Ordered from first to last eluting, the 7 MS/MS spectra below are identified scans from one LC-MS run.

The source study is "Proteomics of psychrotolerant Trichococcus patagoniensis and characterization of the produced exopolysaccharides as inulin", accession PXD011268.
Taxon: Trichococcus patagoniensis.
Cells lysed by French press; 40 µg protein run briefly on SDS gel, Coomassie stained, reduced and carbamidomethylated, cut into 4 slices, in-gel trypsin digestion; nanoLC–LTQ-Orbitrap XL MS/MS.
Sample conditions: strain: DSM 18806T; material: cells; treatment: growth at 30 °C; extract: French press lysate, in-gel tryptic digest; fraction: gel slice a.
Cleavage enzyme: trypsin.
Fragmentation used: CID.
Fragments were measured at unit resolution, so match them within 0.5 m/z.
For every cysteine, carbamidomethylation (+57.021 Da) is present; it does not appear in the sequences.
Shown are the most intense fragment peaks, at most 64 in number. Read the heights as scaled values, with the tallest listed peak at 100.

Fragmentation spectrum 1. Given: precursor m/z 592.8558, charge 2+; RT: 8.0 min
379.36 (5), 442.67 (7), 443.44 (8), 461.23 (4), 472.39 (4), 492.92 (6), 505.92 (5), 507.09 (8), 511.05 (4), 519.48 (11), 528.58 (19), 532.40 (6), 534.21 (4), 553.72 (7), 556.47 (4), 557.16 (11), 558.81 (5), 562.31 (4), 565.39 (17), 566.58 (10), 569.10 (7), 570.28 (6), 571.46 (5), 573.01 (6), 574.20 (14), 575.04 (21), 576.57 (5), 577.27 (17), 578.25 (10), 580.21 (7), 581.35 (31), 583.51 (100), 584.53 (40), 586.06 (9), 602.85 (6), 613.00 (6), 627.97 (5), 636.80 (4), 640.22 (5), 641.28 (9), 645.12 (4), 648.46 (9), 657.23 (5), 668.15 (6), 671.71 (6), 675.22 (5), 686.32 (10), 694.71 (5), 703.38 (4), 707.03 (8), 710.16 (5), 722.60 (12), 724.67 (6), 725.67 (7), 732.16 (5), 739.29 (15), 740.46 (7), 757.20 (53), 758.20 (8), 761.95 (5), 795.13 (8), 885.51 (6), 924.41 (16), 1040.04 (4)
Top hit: ISVKPAKAENK
Estimated confidence: firm
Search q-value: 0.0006
Assigned peaks:
379.36 5 ?
442.67 7 ?
443.44 8 ?
461.23 4 y4
472.39 4 ?
492.92 6 ?
505.92 5 ?
507.09 8 b5-18
511.05 4 ?
519.48 11 ?
528.58 19 ?
532.40 6 ?
534.21 4 ?
553.72 7 ?
556.47 4 ?
557.16 11 ?
558.81 5 ?
562.31 4 ?
565.39 17 ?
566.58 10 ?
569.10 7 ?
570.28 6 ?
571.46 5 ?
573.01 6 ?
574.20 14 ?
575.04 21 ?
576.57 5 ?
577.27 17 ?
578.25 10 ?
580.21 7 ?
581.35 31 ?
583.51 100 prec-18^2
584.53 40 ?
586.06 9 ?
602.85 6 ?
613.00 6 ?
627.97 5 ?
636.80 4 ?
640.22 5 ?
641.28 9 ?
645.12 4 ?
648.46 9 ?
657.23 5 ?
668.15 6 ?
671.71 6 ?
675.22 5 ?
686.32 10 ?
694.71 5 ?
703.38 4 ?
707.03 8 ?
710.16 5 ?
722.60 12 ?
724.67 6 ?
725.67 7 ?
732.16 5 ?
739.29 15 y7-18
740.46 7 y7-18 13C
757.20 53 y7
758.20 8 y7 13C
761.95 5 ?
795.13 8 b8
885.51 6 ?
924.41 16 b9
1040.04 4 ?

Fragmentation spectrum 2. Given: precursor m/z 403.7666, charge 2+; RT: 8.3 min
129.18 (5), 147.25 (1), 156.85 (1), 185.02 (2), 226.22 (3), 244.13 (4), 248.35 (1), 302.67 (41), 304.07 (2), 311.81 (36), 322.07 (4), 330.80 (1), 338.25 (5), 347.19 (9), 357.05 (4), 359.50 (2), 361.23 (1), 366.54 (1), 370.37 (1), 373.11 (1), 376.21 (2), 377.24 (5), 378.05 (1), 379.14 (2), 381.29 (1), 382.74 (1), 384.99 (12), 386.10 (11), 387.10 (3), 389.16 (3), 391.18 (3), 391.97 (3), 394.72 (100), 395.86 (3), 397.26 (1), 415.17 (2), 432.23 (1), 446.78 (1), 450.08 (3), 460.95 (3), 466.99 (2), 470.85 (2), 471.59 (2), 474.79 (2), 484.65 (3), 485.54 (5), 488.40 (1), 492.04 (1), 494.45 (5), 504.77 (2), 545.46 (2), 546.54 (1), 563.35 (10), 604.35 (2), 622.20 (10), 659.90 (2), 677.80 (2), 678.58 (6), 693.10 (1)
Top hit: LAHKLPK
Estimated confidence: firm
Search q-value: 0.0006
Assigned peaks:
129.18 5 ?
147.25 1 ?
156.85 1 ?
185.02 2 ?
226.22 3 ?
244.13 4 y2
248.35 1 ?
302.67 41 ?
304.07 2 ?
311.81 36 y5^2
322.07 4 b3
330.80 1 ?
338.25 5 ?
347.19 9 y6^2
357.05 4 y3
359.50 2 ?
361.23 1 ?
366.54 1 ?
370.37 1 ?
373.11 1 ?
376.21 2 ?
377.24 5 ?
378.05 1 ?
379.14 2 ?
381.29 1 ?
382.74 1 ?
384.99 12 ?
386.10 11 ?
387.10 3 ?
389.16 3 ?
391.18 3 ?
391.97 3 ?
394.72 100 prec-18^2
395.86 3 ?
397.26 1 ?
415.17 2 ?
432.23 1 ?
446.78 1 ?
450.08 3 b4
460.95 3 ?
466.99 2 ?
470.85 2 ?
471.59 2 ?
474.79 2 ?
484.65 3 ?
485.54 5 ?
488.40 1 ?
492.04 1 ?
494.45 5 ?
504.77 2 ?
545.46 2 ?
546.54 1 ?
563.35 10 b5
604.35 2 ?
622.20 10 y5
659.90 2 ?
677.80 2 ?
678.58 6 ?
693.10 1 ?

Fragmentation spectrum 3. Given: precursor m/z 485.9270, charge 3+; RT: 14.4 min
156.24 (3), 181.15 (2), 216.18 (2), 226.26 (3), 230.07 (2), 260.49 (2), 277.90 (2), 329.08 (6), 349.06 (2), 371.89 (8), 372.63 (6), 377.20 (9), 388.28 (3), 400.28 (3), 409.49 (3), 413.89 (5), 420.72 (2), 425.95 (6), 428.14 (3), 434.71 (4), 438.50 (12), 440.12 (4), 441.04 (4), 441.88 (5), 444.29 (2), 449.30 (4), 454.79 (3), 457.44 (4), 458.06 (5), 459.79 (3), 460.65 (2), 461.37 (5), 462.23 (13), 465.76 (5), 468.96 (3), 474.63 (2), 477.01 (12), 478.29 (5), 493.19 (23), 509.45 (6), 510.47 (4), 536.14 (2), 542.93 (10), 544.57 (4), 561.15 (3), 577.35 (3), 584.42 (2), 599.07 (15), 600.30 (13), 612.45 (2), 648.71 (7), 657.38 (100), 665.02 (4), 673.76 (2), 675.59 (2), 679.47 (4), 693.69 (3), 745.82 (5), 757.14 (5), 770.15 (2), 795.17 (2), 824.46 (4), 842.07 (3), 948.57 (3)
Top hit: AANDVIQNNVNRK
Estimated confidence: firm
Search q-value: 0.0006
Assigned peaks:
156.24 3 ?
181.15 2 ?
216.18 2 ?
226.26 3 ?
230.07 2 ?
260.49 2 ?
277.90 2 ?
329.08 6 ?
349.06 2 ?
371.89 8 ?
372.63 6 ?
377.20 9 ?
388.28 3 ?
400.28 3 ?
409.49 3 ?
413.89 5 ?
420.72 2 ?
425.95 6 ?
428.14 3 ?
434.71 4 ?
438.50 12 y11^3
440.12 4 ?
441.04 4 ?
441.88 5 ?
444.29 2 ?
449.30 4 ?
454.79 3 ?
457.44 4 ?
458.06 5 ?
459.79 3 ?
460.65 2 ?
461.37 5 ?
462.23 13 ?
465.76 5 ?
468.96 3 ?
474.63 2 ?
477.01 12 ?
478.29 5 ?
493.19 23 y8^2
509.45 6 ?
510.47 4 ?
536.14 2 ?
542.93 10 y9^2
544.57 4 ?
561.15 3 ?
577.35 3 ?
584.42 2 b6
599.07 15 ?
600.30 13 ?
612.45 2 ?
648.71 7 ?
657.38 100 y11^2
665.02 4 ?
673.76 2 ?
675.59 2 ?
679.47 4 ?
693.69 3 ?
745.82 5 ?
757.14 5 ?
770.15 2 ?
795.17 2 ?
824.46 4 ?
842.07 3 ?
948.57 3 ?

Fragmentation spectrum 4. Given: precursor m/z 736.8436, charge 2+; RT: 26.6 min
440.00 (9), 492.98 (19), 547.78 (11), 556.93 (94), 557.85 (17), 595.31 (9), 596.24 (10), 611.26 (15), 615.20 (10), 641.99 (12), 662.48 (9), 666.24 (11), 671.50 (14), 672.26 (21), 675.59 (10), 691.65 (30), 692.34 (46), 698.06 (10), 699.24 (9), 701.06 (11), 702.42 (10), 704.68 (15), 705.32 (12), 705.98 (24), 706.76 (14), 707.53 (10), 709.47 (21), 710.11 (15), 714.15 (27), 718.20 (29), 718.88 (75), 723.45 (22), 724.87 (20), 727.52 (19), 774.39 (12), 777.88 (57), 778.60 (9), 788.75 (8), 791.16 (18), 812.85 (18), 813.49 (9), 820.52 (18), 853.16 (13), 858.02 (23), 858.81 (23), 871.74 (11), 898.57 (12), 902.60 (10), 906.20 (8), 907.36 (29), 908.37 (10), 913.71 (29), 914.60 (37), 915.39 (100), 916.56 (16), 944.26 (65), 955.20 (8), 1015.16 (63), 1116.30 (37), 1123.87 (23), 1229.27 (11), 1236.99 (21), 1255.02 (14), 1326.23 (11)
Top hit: ENLTAMM[Oxidation]DGYIAK
Estimated confidence: good
Assigned peaks:
440.00 9 b4-18
492.98 19 ?
547.78 11 ?
556.93 94 ?
557.85 17 ?
595.31 9 ?
596.24 10 ?
611.26 15 ?
615.20 10 y11^2
641.99 12 ?
662.48 9 ?
666.24 11 y6
671.50 14 ?
672.26 21 y12^2
675.59 10 ?
691.65 30 ?
692.34 46 ?
698.06 10 ?
699.24 9 ?
701.06 11 ?
702.42 10 ?
704.68 15 ?
705.32 12 ?
705.98 24 ?
706.76 14 ?
707.53 10 ?
709.47 21 ?
710.11 15 ?
714.15 27 ?
718.20 29 ?
718.88 75 ?
723.45 22 ?
724.87 20 ?
727.52 19 ?
774.39 12 ?
777.88 57 ?
778.60 9 ?
788.75 8 ?
791.16 18 ?
812.85 18 ?
813.49 9 ?
820.52 18 ?
853.16 13 ?
858.02 23 ?
858.81 23 ?
871.74 11 ?
898.57 12 ?
902.60 10 ?
906.20 8 ?
907.36 29 ?
908.37 10 ?
913.71 29 ?
914.60 37 ?
915.39 100 ?
916.56 16 ?
944.26 65 y8
955.20 8 ?
1015.16 63 y9
1116.30 37 y10
1123.87 23 ?
1229.27 11 y11
1236.99 21 ?
1255.02 14 ?
1326.23 11 ?

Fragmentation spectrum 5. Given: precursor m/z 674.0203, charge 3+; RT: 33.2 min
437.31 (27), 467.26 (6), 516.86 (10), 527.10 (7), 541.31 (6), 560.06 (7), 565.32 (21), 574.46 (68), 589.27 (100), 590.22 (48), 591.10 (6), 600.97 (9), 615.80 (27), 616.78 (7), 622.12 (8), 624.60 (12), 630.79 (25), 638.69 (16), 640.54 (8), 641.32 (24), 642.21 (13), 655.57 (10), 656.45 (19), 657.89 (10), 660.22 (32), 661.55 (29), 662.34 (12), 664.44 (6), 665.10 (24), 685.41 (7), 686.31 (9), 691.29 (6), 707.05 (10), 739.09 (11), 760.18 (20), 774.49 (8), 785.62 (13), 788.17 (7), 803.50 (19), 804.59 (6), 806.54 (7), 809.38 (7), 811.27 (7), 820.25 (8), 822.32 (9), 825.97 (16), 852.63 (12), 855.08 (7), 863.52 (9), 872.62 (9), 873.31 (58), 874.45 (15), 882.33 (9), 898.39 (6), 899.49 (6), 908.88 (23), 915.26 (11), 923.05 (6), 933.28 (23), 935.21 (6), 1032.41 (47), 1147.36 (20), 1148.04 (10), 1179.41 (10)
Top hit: VSDHHAIIPTEEFVQIGK
Estimated confidence: good
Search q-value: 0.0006
Assigned peaks:
437.31 27 b8^2
467.26 6 ?
516.86 10 ?
527.10 7 ?
541.31 6 ?
560.06 7 ?
565.32 21 ?
574.46 68 y10^2
589.27 100 ?
590.22 48 ?
591.10 6 ?
600.97 9 b11^2
615.80 27 ?
616.78 7 ?
622.12 8 ?
624.60 12 ?
630.79 25 y11^2
638.69 16 ?
640.54 8 ?
641.32 24 ?
642.21 13 ?
655.57 10 ?
656.45 19 ?
657.89 10 ?
660.22 32 ?
661.55 29 ?
662.34 12 ?
664.44 6 ?
665.10 24 b12^2
685.41 7 ?
686.31 9 ?
691.29 6 y6
707.05 10 ?
739.09 11 b13^2
760.18 20 b7
774.49 8 ?
785.62 13 ?
788.17 7 b14^2
803.50 19 ?
804.59 6 ?
806.54 7 ?
809.38 7 ?
811.27 7 ?
820.25 8 y7
822.32 9 ?
825.97 16 ?
852.63 12 b15^2
855.08 7 ?
863.52 9 ?
872.62 9 ?
873.31 58 b8
874.45 15 b8 13C
882.33 9 ?
898.39 6 ?
899.49 6 ?
908.88 23 ?
915.26 11 ?
923.05 6 ?
933.28 23 ?
935.21 6 ?
1032.41 47 ?
1147.36 20 y10
1148.04 10 ?
1179.41 10 ?

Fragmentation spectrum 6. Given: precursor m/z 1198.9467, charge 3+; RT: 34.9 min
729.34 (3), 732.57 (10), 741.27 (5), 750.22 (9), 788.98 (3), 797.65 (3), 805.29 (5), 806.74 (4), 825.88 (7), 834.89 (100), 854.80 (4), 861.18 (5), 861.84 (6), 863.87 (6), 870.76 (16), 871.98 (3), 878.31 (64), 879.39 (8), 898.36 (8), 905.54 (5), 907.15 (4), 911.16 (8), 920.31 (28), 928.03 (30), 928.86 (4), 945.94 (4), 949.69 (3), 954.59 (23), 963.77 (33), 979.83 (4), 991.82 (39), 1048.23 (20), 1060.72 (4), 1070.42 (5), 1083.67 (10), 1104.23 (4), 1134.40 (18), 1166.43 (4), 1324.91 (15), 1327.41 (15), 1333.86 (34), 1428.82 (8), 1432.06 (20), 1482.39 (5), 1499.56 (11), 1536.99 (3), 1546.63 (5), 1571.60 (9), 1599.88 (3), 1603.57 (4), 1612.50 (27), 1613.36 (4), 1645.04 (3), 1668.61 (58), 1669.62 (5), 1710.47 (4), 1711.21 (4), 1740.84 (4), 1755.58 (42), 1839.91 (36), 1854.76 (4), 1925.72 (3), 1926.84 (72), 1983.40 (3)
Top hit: VLALGSEDREGSITAIGAVSPPGGDTSEPVTQNTLR
Estimated confidence: firm
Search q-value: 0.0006
Assigned peaks:
729.34 3 ?
732.57 10 ?
741.27 5 ?
750.22 9 b15^2
788.98 3 ?
797.65 3 ?
805.29 5 ?
806.74 4 b16^2
825.88 7 ?
834.89 100 y16^2
854.80 4 ?
861.18 5 ?
861.84 6 b18-18^2
863.87 6 ?
870.76 16 b18^2
871.98 3 ?
878.31 64 y17^2
879.39 8 ?
898.36 8 ?
905.54 5 ?
907.15 4 ?
911.16 8 ?
920.31 28 b19^2
928.03 30 y18^2
928.86 4 ?
945.94 4 ?
949.69 3 ?
954.59 23 ?
963.77 33 b20^2 or y19^2
979.83 4 ?
991.82 39 y20^2
1048.23 20 y21^2
1060.72 4 ?
1070.42 5 b10
1083.67 10 y22^2
1104.23 4 ?
1134.40 18 y23^2
1166.43 4 ?
1324.91 15 b28-18^2
1327.41 15 b13 or y27^2
1333.86 34 b28^2
1428.82 8 b14
1432.06 20 b30^2
1482.39 5 ?
1499.56 11 b15
1536.99 3 ?
1546.63 5 b32^2
1571.60 9 y15
1599.88 3 y32^2
1603.57 4 b33^2
1612.50 27 b16
1613.36 4 b16 13C
1645.04 3 ?
1668.61 58 y16
1669.62 5 ?
1710.47 4 ?
1711.21 4 ?
1740.84 4 b18
1755.58 42 y17
1839.91 36 b19
1854.76 4 y18
1925.72 3 y19
1926.84 72 b20
1983.40 3 ?

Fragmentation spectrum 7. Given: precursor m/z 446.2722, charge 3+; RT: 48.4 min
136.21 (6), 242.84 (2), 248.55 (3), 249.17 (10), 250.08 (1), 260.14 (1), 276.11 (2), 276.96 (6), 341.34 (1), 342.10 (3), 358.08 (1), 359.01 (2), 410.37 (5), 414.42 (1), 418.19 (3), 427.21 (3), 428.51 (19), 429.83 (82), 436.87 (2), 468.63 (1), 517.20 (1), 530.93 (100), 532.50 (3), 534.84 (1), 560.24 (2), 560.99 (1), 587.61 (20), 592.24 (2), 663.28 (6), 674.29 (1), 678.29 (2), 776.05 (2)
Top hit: YLGNIIAAVFKK
Estimated confidence: good
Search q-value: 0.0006
Assigned peaks:
136.21 6 ?
242.84 2 ?
248.55 3 ?
249.17 10 a2
250.08 1 ?
260.14 1 ?
276.11 2 ?
276.96 6 b2
341.34 1 ?
342.10 3 ?
358.08 1 ?
359.01 2 ?
410.37 5 ?
414.42 1 ?
418.19 3 ?
427.21 3 ?
428.51 19 ?
429.83 82 ?
436.87 2 ?
468.63 1 ?
517.20 1 ?
530.93 100 y10^2
532.50 3 ?
534.84 1 ?
560.24 2 ?
560.99 1 ?
587.61 20 y11^2
592.24 2 ?
663.28 6 y6
674.29 1 b6
678.29 2 ?
776.05 2 ?